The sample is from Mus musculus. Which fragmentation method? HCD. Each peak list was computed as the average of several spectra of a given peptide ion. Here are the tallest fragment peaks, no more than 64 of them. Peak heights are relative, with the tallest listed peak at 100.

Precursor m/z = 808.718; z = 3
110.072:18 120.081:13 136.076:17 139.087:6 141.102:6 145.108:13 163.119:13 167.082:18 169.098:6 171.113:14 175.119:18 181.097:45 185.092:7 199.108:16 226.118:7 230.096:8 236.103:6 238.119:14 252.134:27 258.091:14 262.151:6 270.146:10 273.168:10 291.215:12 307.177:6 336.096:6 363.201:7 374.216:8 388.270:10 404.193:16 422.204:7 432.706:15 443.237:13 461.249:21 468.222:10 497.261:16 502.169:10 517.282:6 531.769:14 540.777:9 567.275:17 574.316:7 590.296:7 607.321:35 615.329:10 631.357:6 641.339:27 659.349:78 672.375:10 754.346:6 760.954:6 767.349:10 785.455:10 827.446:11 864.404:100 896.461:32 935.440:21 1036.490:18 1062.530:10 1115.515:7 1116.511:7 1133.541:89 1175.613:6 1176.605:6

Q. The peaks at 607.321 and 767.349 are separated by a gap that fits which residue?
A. Gap: 160.028 | Match: cysteine (C) with carbamidomethylation | Residue mass: 160.031

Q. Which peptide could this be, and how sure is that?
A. (itraq4)-QTSPTPAS(ph)PSLPTAPC(cam)PFTSR
Estimated confidence: 95%

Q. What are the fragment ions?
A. y7 at 864.404 | y10 at 1133.541 | b5 at 659.349 | PT-H2O internal at 181.097 | y5 at 607.321 | b8-H3PO4 at 896.461 | TPA-H2O internal at 252.134 | b5-H2O at 641.339 | y8 at 935.440 | b3 at 461.249 | y1 at 175.119 | y9 at 1036.490 | SP-H2O internal at 167.082 | y10 2+ at 567.275 | PT internal at 199.108 | y7 2+ at 432.706 | PT-CO internal at 171.113 | PC(cam) internal at 258.091 | whole tag at 145.108 | F immonium at 120.081 | b3-H2O at 443.237 | b7 at 827.446 | TPA internal at 270.146 | y6 at 767.349 | b1 at 273.168 | y8 2+ at 468.222 | PC(cam)-CO internal at 230.096 | b2 at 374.216 | y10-NH3 at 1116.511 | SP internal at 185.092 | y5-NH3 at 590.296 | y3 at 363.201 | PA internal at 169.098 | PAS(ph) internal at 336.096 | y2 at 262.151 | PA-CO internal at 141.102 | a5 at 631.357

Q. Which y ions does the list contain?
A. y1, y2, y3, y5, y6, y7, y8, y9 and y10.

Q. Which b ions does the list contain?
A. b1, b2, b3, b5 and b7.

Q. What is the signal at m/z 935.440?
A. Peak at m/z 935.440, assigned y8: the last 8 residues (APCPFTSR), charge 1+.

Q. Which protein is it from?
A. Transmembrane protein 131 (Tmem131, O70472), residues 1594 to 1614.